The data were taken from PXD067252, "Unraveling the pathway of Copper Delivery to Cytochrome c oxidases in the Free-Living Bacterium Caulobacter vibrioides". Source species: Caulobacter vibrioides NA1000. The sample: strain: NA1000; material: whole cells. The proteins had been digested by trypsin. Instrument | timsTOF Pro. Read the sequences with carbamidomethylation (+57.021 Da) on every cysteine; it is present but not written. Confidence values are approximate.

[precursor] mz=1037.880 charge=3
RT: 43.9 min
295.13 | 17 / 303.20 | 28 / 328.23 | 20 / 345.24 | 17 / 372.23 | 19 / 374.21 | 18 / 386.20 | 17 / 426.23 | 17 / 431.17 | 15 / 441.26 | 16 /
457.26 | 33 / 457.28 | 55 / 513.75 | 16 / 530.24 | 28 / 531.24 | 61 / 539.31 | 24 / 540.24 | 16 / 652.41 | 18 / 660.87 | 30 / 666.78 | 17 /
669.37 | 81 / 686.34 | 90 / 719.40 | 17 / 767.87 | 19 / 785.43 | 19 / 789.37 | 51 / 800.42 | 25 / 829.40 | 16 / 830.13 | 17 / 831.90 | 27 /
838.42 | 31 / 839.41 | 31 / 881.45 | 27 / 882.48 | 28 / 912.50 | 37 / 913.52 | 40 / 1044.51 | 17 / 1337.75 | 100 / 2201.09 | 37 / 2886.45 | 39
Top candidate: ILTGVDEFDRVCGGGVVPGSALLIGGDPGVGK [60%]
Measured neutral mass: 3110.618 Da
Fragment matches:
295.13 | 17 "?" / 303.20 | 28 "y3" / 328.23 | 20 "b3" / 345.24 | 17 "?" / 372.23 | 19 "?" / 374.21 | 18 "?" / 386.20 | 17 "?" / 426.23 | 17 "?" / 431.17 | 15 "?" / 441.26 | 16 "?" /
457.26 | 33 "?" / 457.28 | 55 "y5" / 513.75 | 16 "?" / 530.24 | 28 "?" / 531.24 | 61 "?" / 539.31 | 24 "?" / 540.24 | 16 "?" / 652.41 | 18 "?" / 660.87 | 30 "y15-NH3++" / 666.78 | 17 "?" /
669.37 | 81 "y15++" / 686.34 | 90 "y8" / 719.40 | 17 "?" / 767.87 | 19 "?" / 785.43 | 19 "?" / 789.37 | 51 "?" / 800.42 | 25 "?" / 829.40 | 16 "b16-H2O++" / 830.13 | 17 "?" / 831.90 | 27 "?" /
838.42 | 31 "b16++" / 839.41 | 31 "?" / 881.45 | 27 "?" / 882.48 | 28 "?" / 912.50 | 37 "y10" / 913.52 | 40 "?" / 1044.51 | 17 "?" / 1337.75 | 100 "y15" / 2201.09 | 37 "?" / 2886.45 | 39 "?"